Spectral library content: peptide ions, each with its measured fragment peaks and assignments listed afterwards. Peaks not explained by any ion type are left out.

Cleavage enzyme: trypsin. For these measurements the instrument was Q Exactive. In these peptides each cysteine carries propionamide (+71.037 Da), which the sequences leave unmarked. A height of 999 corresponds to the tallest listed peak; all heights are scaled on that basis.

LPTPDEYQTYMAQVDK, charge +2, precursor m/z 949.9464
moz: 101.072 h: 260 ion: Q immonium, moz: 129.103 h: 479 ion: y1-H2O, moz: 130.087 h: 324 ion: y1-NH3, moz: 136.076 h: 550 ion: Y immonium, moz: 147.113 h: 664 ion: y1, moz: 171.113 h: 401 ion: internal PT-CO,
moz: 183.149 h: 747 ion: a2, moz: 185.093 h: 244 ion: internal PD-CO, moz: 199.108 h: 605 ion: internal PT, moz: 211.144 h: 999 ion: b2, moz: 213.087 h: 345 ion: internal PD, moz: 228.135 h: 305 ion: internal QV,
moz: 244.132 h: 188 ion: y2-H2O, moz: 262.140 h: 895 ion: y2, moz: 296.124 h: 314 ion: internal TPD-H2O, moz: 312.192 h: 521 ion: b3, moz: 314.135 h: 441 ion: internal TPD, moz: 342.130 h: 549 ion: internal PDE,
moz: 361.209 h: 548 ion: y3, moz: 489.265 h: 295 ion: y4, moz: 505.193 h: 277 ion: internal PDEY, moz: 560.306 h: 534 ion: y5, moz: 633.250 h: 227 ion: internal PDEYQ, moz: 691.346 h: 457 ion: y6,
moz: 794.353 h: 748 ion: y13 2+, moz: 854.408 h: 414 ion: y7, moz: 955.457 h: 533 ion: y8, moz: 1066.490 h: 209 ion: y9-NH3, moz: 1083.519 h: 378 ion: y9, moz: 1208.550 h: 189 ion: b10,
moz: 1246.575 h: 386 ion: y10, moz: 1375.635 h: 255 ion: y11, moz: 1587.702 h: 795 ion: y13, moz: 1688.767 h: 208 ion: y14
Conf.: 99%

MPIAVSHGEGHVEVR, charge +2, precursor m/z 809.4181
moz: 104.053 h: 147 ion: M immonium, moz: 110.072 h: 97 ion: H immonium, moz: 143.118 h: 93 ion: internal AV-CO, moz: 171.113 h: 115 ion: internal AV, moz: 175.119 h: 367 ion: y1, moz: 183.150 h: 146 ion: internal PI-CO,
moz: 201.106 h: 153 ion: a2, moz: 211.144 h: 134 ion: internal PI, moz: 229.100 h: 172 ion: b2, moz: 274.188 h: 363 ion: y2, moz: 282.181 h: 396 ion: internal PIA, moz: 324.174 h: 126 ion: b3-H2O,
moz: 342.185 h: 429 ion: b3, moz: 381.251 h: 211 ion: internal PIAV, moz: 385.225 h: 125 ion: a4, moz: 403.231 h: 88 ion: y3, moz: 413.222 h: 558 ion: b4, moz: 484.299 h: 132 ion: a5,
moz: 502.302 h: 65 ion: y4, moz: 510.256 h: 154 ion: y9 2+, moz: 512.291 h: 167 ion: b5, moz: 553.771 h: 149 ion: y10 2+, moz: 599.322 h: 76 ion: b6, moz: 603.308 h: 120 ion: y11 2+,
moz: 638.825 h: 347 ion: y12 2+, moz: 695.365 h: 133 ion: y13 2+, moz: 696.378 h: 279 ion: y6, moz: 736.387 h: 55 ion: b7, moz: 743.893 h: 462 ion: y14 2+, moz: 800.411 h: 166 ion: parent-H2O 2+,
moz: 800.908 h: 180 ion: parent-H2O 2+ iso1, moz: 825.424 h: 113 ion: y7, moz: 882.443 h: 629 ion: y8, moz: 1019.503 h: 480 ion: y9, moz: 1088.531 h: 67 ion: y10-H2O, moz: 1106.536 h: 999 ion: y10,
moz: 1205.603 h: 377 ion: y11, moz: 1276.639 h: 332 ion: y12, moz: 1344.636 h: 102 ion: b13, moz: 1389.727 h: 149 ion: y13
Conf.: 90%

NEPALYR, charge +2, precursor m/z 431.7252
moz: 102.055 h: 225 ion: E immonium, moz: 136.076 h: 90 ion: Y immonium, moz: 141.102 h: 111 ion: internal PA-CO, moz: 158.092 h: 51 ion: y1-NH3, moz: 169.097 h: 149 ion: internal PA, moz: 175.120 h: 280 ion: y1,
moz: 216.098 h: 379 ion: a2, moz: 226.082 h: 132 ion: b2-H2O, moz: 244.093 h: 78 ion: b2, moz: 282.181 h: 83 ion: internal PAL, moz: 310.182 h: 248 ion: y5 2+, moz: 321.156 h: 72 ion: y2-NH3,
moz: 338.183 h: 139 ion: y2, moz: 451.267 h: 194 ion: y3, moz: 522.305 h: 413 ion: y4, moz: 602.334 h: 82 ion: y5-NH3, moz: 619.357 h: 999 ion: y5
Conf.: 99%

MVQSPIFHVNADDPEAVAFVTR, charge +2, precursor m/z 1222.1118
moz: 101.071 h: 51 ion: Q immonium, moz: 175.119 h: 81 ion: y1, moz: 183.150 h: 27 ion: internal PI-CO, moz: 203.121 h: 61 ion: a2, moz: 209.140 h: 23 ion: internal HV-CO, moz: 211.144 h: 31 ion: internal PI,
moz: 216.098 h: 55 ion: internal QS, moz: 231.116 h: 44 ion: b2, moz: 237.135 h: 34 ion: internal HV, moz: 276.166 h: 51 ion: y2, moz: 285.134 h: 51 ion: internal FH, moz: 298.176 h: 23 ion: internal SPI,
moz: 358.212 h: 40 ion: y3-NH3, moz: 359.174 h: 108 ion: b3, moz: 375.236 h: 47 ion: y3, moz: 384.202 h: 33 ion: internal FHV, moz: 426.233 h: 23 ion: internal QSPI, moz: 428.195 h: 30 ion: b4-H2O,
moz: 446.205 h: 91 ion: b4, moz: 495.272 h: 51 ion: internal PIFH, moz: 522.303 h: 57 ion: y4, moz: 543.260 h: 40 ion: b5, moz: 593.342 h: 103 ion: y5, moz: 656.344 h: 55 ion: b6,
moz: 692.411 h: 38 ion: y6, moz: 763.448 h: 93 ion: y7, moz: 803.414 h: 51 ion: b7, moz: 820.906 h: 101 ion: y15 2+, moz: 894.445 h: 77 ion: y16 2+, moz: 912.476 h: 74 ion: a8,
moz: 940.471 h: 198 ion: b8, moz: 989.542 h: 999 ion: y9, moz: 990.999 h: 22 ion: y18-NH3 2+, moz: 999.510 h: 180 ion: y18 2+, moz: 1011.546 h: 38 ion: a9, moz: 1039.539 h: 132 ion: b9,
moz: 1043.026 h: 72 ion: y19 2+, moz: 1043.525 h: 101 ion: y19 2+ iso1, moz: 1098.543 h: 74 ion: y20-NH3 2+, moz: 1104.569 h: 181 ion: y10, moz: 1153.584 h: 49 ion: b10, moz: 1213.602 h: 114 ion: parent-NH3 2+,
moz: 1219.596 h: 81 ion: y11, moz: 1290.632 h: 99 ion: y12, moz: 1339.645 h: 63 ion: b12, moz: 1387.654 h: 32 ion: y13-NH3, moz: 1404.676 h: 330 ion: y13, moz: 1454.676 h: 178 ion: b13,
moz: 1503.747 h: 202 ion: y14, moz: 1640.801 h: 178 ion: y15, moz: 1787.880 h: 72 ion: y16, moz: 1998.009 h: 32 ion: y18
Conf.: 99%